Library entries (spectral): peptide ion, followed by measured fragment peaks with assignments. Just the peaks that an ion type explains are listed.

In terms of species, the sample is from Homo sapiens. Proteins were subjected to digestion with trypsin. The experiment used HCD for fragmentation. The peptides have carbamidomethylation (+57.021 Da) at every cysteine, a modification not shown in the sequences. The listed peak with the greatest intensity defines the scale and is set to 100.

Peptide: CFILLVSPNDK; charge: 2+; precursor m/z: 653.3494
BEGIN PEAKS
<120.081, 5.5> = imm F
<129.103, 7.5> = y1-H2O
<130.087, 3.4> = y1-NH3
<147.114, 6.5> = y1
<262.142, 19.2> = y2
<327.132, 25.3> = internal PND
<359.158, 9.8> = y3-NH3
<414.165, 18.8> = internal SPND
<455.228, 10.1> = y4-H2O
<456.215, 15.3> = y4-NH3
<473.238, 100.0> = y4
<542.260, 15.2> = y5-H2O
<560.271, 73.0> = y5
<641.333, 6.4> = y6-H2O
<659.340, 51.6> = y6
<772.424, 40.0> = y7
<885.511, 29.0> = y8
<886.511, 31.1> = y8+i
<998.591, 3.5> = y9
END PEAKS
Posterior probability: 99%

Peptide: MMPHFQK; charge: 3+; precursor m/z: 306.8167
BEGIN PEAKS
<101.072, 11.4> = imm Q
<104.053, 100.0> = imm M
<110.072, 54.3> = imm H
<120.081, 74.0> = imm F
<129.103, 62.9> = y1-H2O
<130.087, 32.4> = y1-NH3
<147.113, 35.7> = y1
<207.125, 7.7> = internal PH-CO
<235.094, 14.2> = a2
<235.119, 61.2> = internal PH
<257.140, 11.2> = internal HF-CO
<257.162, 7.7> = y2-H2O
<258.144, 16.2> = y2-NH3
<275.172, 9.3> = y2
<276.135, 13.0> = internal FQ
<280.154, 42.4> = y4^2
<285.135, 27.6> = internal HF
<328.680, 56.6> = y5^2
<382.187, 8.7> = internal PHF
<394.201, 5.5> = y6^2
<413.192, 6.7> = internal HFQ
<422.241, 29.2> = y3
<510.249, 4.7> = internal PHFQ
<559.299, 28.4> = y4
<656.352, 22.4> = y5
END PEAKS
Posterior probability: 99%

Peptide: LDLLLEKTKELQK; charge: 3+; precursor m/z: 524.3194
BEGIN PEAKS
<101.072, 8.0> = imm Q
<102.055, 6.9> = imm E
<129.102, 100.0> = y1-H2O
<130.086, 28.1> = y1-NH3
<147.113, 29.9> = y1
<201.123, 52.3> = a2
<229.118, 41.9> = b2
<257.160, 6.0> = y2-H2O
<258.145, 13.2> = y2-NH3
<342.202, 19.0> = b3
<388.255, 5.5> = y3
<493.289, 5.0> = y8-H2O^2
<517.301, 6.5> = y4
<558.836, 12.8> = y9^2
<615.378, 10.6> = y10^2
<645.395, 5.9> = y5
<729.426, 15.1> = y12^2
<746.441, 17.2> = y6
<874.536, 12.4> = y7
<1003.580, 12.0> = y8
<1116.663, 8.0> = y9
END PEAKS
Posterior probability: 99%

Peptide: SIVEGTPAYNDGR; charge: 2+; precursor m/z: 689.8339
BEGIN PEAKS
<136.076, 4.0> = imm Y
<169.097, 4.0> = internal PA
<173.129, 68.8> = a2
<175.119, 12.4> = y1
<201.124, 70.2> = b2
<229.119, 25.1> = internal VE
<232.141, 24.5> = y2
<286.140, 7.4> = internal VEG
<300.192, 16.8> = b3
<387.189, 8.2> = internal VEGT
<396.685, 16.2> = y7^2
<429.232, 4.0> = b4
<438.201, 2.5> = y8-H2O^2
<461.206, 7.2> = y4
<466.712, 7.1> = y9-H2O^2
<580.769, 5.4> = y11-H2O^2
<587.300, 4.9> = b6
<624.272, 6.6> = y5
<680.835, 3.8> = prec-H2O^2
<695.310, 5.8> = y6
<792.364, 100.0> = y7
<893.417, 9.6> = y8
<932.421, 9.4> = y9-H2O
<950.433, 47.5> = y9
<1061.454, 6.9> = y10-H2O
<1079.479, 30.2> = y10
<1178.552, 13.1> = y11
END PEAKS
Posterior probability: 99%